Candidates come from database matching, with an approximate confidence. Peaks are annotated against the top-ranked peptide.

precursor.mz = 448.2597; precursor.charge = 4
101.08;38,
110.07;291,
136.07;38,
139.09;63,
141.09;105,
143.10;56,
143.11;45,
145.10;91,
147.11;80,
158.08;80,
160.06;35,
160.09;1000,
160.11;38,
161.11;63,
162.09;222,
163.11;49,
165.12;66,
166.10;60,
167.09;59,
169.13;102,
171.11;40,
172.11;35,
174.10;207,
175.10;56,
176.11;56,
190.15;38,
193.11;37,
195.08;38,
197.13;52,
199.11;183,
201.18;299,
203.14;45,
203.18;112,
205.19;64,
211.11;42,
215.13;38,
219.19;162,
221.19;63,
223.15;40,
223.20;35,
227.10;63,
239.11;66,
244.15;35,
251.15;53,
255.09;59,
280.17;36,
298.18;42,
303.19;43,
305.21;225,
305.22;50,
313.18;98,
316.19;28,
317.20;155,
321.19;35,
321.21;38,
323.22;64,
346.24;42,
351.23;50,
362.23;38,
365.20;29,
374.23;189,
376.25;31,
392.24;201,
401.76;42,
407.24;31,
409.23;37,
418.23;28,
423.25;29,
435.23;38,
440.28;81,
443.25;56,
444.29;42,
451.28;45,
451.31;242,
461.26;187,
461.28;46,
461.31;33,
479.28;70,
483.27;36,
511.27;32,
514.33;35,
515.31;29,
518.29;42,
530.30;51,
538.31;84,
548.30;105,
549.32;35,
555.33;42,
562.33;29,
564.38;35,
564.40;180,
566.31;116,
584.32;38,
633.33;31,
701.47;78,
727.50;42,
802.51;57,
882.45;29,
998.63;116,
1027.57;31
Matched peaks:
110.07 Imm-H
280.17 internal-PVT-H2O
298.18 internal-PVT
351.23 y3++
392.24 b1
401.76 y4++
451.28 a2
451.31 y1
479.28 b2
538.31 a3
548.30 b3-H2O
555.33 y7-H2O++
564.40 y2
566.31 b3
701.47 y3
802.51 y4
998.63 y6
Likeliest peptide: [iTRAQ8plex]-SSSPEPVTHLK[iTRAQ8plex] (99%)
Modifications: an iTRAQ 8-plex tag on the N-terminus and an iTRAQ 8-plex tag on K11 | Elemental formula: C65[13C]14H132N20[15N]2O24 | Theoretical neutral mass: 1789.0195 Da | Cleavages seen: 8 of 10 | Measured neutral mass: 1789.010 Da | Residues whose order the peaks leave open: P4-E5, P6-V7

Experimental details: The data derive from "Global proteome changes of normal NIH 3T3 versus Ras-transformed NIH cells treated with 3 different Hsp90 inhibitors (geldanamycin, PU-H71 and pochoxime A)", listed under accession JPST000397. Sample from Mus musculus. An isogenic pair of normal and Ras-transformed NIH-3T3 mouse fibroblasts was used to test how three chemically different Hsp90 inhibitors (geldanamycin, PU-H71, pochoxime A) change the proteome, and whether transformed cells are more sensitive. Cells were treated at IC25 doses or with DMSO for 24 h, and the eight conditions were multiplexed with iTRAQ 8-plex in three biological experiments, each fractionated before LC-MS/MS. Sample conditions: material: cultured fibroblast cells; time: 24 h treatment; medium: DMEM with 10% fetal bovine serum; mixed in run: normal NIH-3T3 and Ras-transformed NIH-3T3 cells treated with vehicle (DMSO), geldanamycin, PU-H71 or pochoxime A. Cleavage enzyme: trypsin. These spectra were measured on TripleTOF 5600.